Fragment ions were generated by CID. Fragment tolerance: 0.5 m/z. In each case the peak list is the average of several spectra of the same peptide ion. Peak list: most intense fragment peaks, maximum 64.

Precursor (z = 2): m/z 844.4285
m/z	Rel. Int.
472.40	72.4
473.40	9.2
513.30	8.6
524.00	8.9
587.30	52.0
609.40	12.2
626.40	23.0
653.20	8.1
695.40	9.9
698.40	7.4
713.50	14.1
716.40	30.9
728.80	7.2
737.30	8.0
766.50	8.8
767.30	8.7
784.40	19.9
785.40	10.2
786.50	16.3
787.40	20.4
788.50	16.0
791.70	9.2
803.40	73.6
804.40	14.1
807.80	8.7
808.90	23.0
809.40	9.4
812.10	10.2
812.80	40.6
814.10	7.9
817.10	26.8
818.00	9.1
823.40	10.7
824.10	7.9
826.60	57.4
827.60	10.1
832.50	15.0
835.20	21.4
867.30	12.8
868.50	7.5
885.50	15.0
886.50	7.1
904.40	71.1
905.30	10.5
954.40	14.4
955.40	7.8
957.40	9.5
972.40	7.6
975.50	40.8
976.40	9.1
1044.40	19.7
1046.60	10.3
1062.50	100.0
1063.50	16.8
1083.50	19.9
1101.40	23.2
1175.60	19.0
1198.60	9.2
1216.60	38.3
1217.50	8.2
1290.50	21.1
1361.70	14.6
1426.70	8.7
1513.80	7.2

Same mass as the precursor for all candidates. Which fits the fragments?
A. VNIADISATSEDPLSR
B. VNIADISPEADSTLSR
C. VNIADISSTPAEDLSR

Which one? A, VNIADISATSEDPLSR. The b and y ion matches total 20 for A, 10 for B and 12 for C.

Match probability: 0.99
Matched peaks: 472.40 -> y4; 587.30 -> y5; 716.40 -> y6; 803.40 -> y7; 904.40 -> y8; 975.50 -> y9; 1062.50 -> y10; 1175.60 -> y11; 1290.50 -> y12; 1361.70 -> y13; 513.30 -> b5; 626.40 -> b6; 713.50 -> b7; 784.40 -> b8; 885.50 -> b9; 972.40 -> b10; 1216.60 -> b12; 1426.70 -> b14; 1513.80 -> b15; 698.40 -> y6-H2O; 728.80 -> y14-H2O^2; 609.40 -> b6-NH3; 695.40 -> b7-H2O; 766.50 -> b8-H2O; 954.40 -> b10-H2O; 1083.50 -> b11-H2O; 1198.60 -> b12-H2O; 473.40 -> y4 isotope; 804.40 -> y7 isotope; 905.30 -> y8 isotope; 976.40 -> y9 isotope; 1063.50 -> y10 isotope; 1217.50 -> b12 isotope